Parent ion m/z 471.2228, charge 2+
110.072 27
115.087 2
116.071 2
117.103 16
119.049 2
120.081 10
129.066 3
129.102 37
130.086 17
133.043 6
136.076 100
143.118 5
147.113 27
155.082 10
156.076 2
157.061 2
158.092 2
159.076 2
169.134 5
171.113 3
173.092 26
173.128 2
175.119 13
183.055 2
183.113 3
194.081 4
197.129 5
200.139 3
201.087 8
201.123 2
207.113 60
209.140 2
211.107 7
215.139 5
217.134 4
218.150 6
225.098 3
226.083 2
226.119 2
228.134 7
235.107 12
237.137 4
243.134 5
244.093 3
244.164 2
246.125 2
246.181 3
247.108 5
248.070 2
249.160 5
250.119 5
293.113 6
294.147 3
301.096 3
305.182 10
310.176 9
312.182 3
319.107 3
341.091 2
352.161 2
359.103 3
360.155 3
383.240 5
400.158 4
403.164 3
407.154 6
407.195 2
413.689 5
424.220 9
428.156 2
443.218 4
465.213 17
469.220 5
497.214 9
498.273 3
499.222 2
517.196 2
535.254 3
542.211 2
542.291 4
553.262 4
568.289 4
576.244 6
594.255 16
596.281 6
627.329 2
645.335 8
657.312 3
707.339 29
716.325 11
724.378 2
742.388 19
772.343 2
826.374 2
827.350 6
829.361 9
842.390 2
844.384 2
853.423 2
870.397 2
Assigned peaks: 147.113: y_1+, 218.150: y_2+, 305.182: y_3+, 465.213: y_4+, 594.255: y_5+, 707.339: y_6+, 870.397: y_7+, 235.107: b_2+, 129.102: y_1-H2O+, 130.086: y_1-NH3+, 200.139: y_2-H2O+, 201.123: y_2-NH3+, 576.244: y_5-H2O+, 207.113: a_2+, 301.096: C(cam)SA-H2O internal, 319.107: C(cam)SA internal, 403.164: LEC(cam) internal, 133.043: immonium C(cam), 136.076: immonium Y
Rank 1: AYLEC(cam)SAK, probability 99%
Explained intensity: 47%; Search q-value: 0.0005; Neutral mass: 940.431 Da; Residues the ladder does not order: none

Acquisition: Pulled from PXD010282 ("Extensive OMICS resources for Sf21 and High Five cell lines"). Organisms in this study: Spodoptera frugiperda and Trichoplusia ni. Recorded for this sample: strain: Sf21; material: cells; extract: tryptic peptides, high pH reversed-phase prefractionated; method: MaxQuant Andromeda peak list, HCD FTMS. Protease for the digest: trypsin. Peaks come from MaxQuant's processed lists, in which most multiply charged fragments are given as 1+.